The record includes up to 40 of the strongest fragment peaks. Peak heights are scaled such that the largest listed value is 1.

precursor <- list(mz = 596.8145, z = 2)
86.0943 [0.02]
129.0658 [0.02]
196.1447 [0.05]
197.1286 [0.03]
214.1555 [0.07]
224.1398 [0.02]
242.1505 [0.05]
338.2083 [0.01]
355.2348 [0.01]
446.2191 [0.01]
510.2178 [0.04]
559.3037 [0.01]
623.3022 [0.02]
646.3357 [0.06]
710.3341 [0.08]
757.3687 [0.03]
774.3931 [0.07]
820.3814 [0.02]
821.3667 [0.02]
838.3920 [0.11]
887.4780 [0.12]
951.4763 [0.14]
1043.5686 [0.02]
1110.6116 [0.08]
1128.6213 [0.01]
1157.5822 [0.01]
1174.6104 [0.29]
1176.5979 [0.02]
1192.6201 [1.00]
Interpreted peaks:
214.1555 a2
224.1398 b2-H2O
242.1505 b2
338.2083 b3-NH3
355.2348 b3
446.2191 y4-CH4SO
510.2178 y4
559.3037 y5-CH4SO
623.3022 y5
646.3357 y6-CH4SO
710.3341 y6
774.3931 y7-CH4SO
820.3814 y7-H2O
821.3667 y7-NH3
838.3920 y7
887.4780 y8-CH4SO
951.4763 y8
1043.5686 b9
1192.6201 precursor
Putative peptide: QIIQSIRM[Oxidation]GM
Chance of being right: 95%
Lower-ranked matches: QIIQSIRMGM[Oxidation] (5%)
The fragments leave the site open.
Cleavages seen: 6 of 9; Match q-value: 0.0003; Observed mass: 1191.614 Da; Order not fixed by the main ion series: Q1-I2, R7-G9

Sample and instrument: Taxonomy: Homo sapiens. Sample details: run type: fraction series; strain: SK-N-MC expressing HLA-A*02:01; material: cells; health: Ewing sarcoma; treatment: untreated; extract: HLA class I peptides (bb7.2 immunoprecipitation); fraction: 3. There was no protease digestion in this experiment. Measurements were performed with Orbitrap Fusion as the instrument.